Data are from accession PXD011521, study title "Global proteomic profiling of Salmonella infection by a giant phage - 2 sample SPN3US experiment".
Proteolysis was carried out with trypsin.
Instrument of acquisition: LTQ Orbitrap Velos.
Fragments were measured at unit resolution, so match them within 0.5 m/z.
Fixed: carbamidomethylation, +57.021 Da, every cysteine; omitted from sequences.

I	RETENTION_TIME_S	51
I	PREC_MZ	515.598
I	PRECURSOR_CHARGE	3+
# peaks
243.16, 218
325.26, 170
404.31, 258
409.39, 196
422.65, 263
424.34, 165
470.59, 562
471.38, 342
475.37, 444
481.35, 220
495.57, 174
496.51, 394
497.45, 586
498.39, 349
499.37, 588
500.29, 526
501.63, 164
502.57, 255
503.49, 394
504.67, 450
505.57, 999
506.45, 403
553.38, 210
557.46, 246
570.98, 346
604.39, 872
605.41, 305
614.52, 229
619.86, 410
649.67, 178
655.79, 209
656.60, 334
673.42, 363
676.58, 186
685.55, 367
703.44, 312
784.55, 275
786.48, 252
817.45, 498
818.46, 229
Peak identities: 404.31 y3; 475.37 y4; 604.39 y5; 703.44 y6; 614.52 b7; 499.37 b6-H2O; 605.41 y5 M+1
Match: SSAASIPLN[+0.9840]VEAQTR 0.25 or SSAASIPLNVEAQTR selected as M+1 0.15
A deamidated peptide is hard to tell from a heavier isotope of the unmodified one.